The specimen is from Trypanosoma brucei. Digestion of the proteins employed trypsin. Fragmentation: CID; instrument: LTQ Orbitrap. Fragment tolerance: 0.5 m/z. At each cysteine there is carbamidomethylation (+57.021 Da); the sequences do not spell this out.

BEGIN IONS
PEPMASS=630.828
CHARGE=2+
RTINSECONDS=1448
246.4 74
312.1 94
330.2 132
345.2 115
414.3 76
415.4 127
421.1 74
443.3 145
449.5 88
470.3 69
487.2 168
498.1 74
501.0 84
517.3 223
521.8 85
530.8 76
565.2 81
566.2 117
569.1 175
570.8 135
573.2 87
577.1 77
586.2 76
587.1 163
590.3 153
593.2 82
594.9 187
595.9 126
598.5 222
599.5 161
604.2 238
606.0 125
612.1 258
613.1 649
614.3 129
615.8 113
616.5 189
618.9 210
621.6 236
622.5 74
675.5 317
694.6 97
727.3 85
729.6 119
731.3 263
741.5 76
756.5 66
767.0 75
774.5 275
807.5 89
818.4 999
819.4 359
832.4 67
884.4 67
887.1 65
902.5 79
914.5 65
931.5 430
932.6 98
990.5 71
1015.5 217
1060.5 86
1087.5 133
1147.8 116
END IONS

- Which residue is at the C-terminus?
  The residue is arginine (R).

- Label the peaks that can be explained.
  246.4 = y2, 487.2 = y4, 616.5 = y5, 731.3 = y6, 818.4 = y7, 931.5 = y8, 1060.5 = y9, 530.8 = y9²⁺, 330.2 = b3, 443.3 = b4, 774.5 = b7, 902.5 = b8, 1015.5 = b9, 470.3 = y4-NH3, 914.5 = y8-NH3, 312.1 = b3-H2O, 756.5 = b7-H2O, 884.4 = b8-H2O, 819.4 = y7+i, 932.6 = y8+i

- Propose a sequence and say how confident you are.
  ISELSDEQLAR, firm

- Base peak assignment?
  It is y7 at m/z 818.4: the last 7 residues (SDEQLAR), charge 1+.

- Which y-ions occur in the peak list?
  y2, y4, y5, y6, y7, y8 and y9.

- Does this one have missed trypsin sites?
  No missed cleavages.

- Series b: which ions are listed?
  b3, b4, b7, b8 and b9.